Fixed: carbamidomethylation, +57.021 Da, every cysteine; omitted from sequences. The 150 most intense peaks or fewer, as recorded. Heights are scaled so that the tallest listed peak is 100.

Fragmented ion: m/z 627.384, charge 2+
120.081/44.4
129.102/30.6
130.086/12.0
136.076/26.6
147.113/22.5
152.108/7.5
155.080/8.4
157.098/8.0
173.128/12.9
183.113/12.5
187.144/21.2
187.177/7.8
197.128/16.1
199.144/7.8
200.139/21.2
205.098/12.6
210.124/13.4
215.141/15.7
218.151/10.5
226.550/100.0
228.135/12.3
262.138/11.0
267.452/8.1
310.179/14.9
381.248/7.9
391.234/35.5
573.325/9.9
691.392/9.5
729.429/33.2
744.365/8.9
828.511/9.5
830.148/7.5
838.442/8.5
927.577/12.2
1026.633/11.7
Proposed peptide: QVVVVPVAAPFK
P(correct): 99%
Next best: none found
Chemical formula: C61H100N14O14
Monoisotopic mass: 1252.7543 Da
Bonds covered: 5 of 11
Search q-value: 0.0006
Stretches of unproven order: Q1-V2, P6-A9, P10-F11
Fragment annotation: 120.08 = immonium F | 391.23 = y3 | 729.43 = y7 | 129.10 = y1-H2O | 147.11 = y1 | 200.14 = a2 | 310.18 = b3-NH3 | 210.12 = b2-H2O | 228.14 = b2 | 927.58 = y9 | 130.09 = y1-NH3 | 1026.63 = y10

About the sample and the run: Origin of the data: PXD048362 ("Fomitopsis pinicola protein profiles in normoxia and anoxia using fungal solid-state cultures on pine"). The analysed material came from Fomitopsis pinicola. Digestion of the proteins employed trypsin. MS used: Orbitrap Exploris 480.